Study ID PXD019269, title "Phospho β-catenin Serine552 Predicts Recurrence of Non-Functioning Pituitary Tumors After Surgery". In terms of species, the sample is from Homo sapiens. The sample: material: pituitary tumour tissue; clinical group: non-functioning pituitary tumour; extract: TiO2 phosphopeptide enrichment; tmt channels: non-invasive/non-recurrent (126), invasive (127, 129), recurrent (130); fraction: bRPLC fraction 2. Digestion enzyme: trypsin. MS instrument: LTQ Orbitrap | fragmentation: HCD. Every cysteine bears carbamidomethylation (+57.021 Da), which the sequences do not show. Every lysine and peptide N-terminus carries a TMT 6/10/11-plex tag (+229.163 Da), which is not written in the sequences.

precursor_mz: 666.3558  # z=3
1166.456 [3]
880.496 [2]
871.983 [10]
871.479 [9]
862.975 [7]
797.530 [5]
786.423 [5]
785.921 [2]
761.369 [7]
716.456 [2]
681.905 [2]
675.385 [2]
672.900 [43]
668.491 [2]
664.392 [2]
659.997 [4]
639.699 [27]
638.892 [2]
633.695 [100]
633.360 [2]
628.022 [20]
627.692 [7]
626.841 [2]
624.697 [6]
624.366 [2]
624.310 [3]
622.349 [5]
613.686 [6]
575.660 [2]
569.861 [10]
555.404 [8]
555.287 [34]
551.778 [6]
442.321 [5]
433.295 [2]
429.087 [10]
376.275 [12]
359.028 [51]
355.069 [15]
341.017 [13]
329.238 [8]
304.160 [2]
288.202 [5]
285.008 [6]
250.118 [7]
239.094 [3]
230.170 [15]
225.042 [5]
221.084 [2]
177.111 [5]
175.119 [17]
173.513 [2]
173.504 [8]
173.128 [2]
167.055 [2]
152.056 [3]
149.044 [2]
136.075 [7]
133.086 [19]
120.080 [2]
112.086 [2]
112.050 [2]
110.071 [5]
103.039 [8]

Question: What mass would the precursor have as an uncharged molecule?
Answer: The m/z less the proton mass (1.00728), all multiplied by 3, is 1996.046 Da.

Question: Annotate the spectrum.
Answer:
y1: 175.12
y2: 304.16
y5: 555.29
b1: 329.24
b2: 442.32
b3: 555.40
b4: 668.49
b5: 797.53
b8^2+: 569.86
y6-H3PO4: 624.31
y7-H3PO4: 761.37
y10-H3PO4^2+: 551.78
y14-H3PO4^2+: 785.92
b10-H3PO4^2+: 672.90
b14-H3PO4^2+: 862.98
prec-H3PO4^3+: 633.70
Imm-H: 110.07
Imm-R-NH3: 112.09
cleaved tag: 230.17

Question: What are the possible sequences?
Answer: VLLLEANRHS(+79.97)PGPER
Probability: 99%

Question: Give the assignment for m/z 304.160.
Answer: The annotation at m/z 304.160 is y2, which stands for the last 2 residues (ER), charge 1+.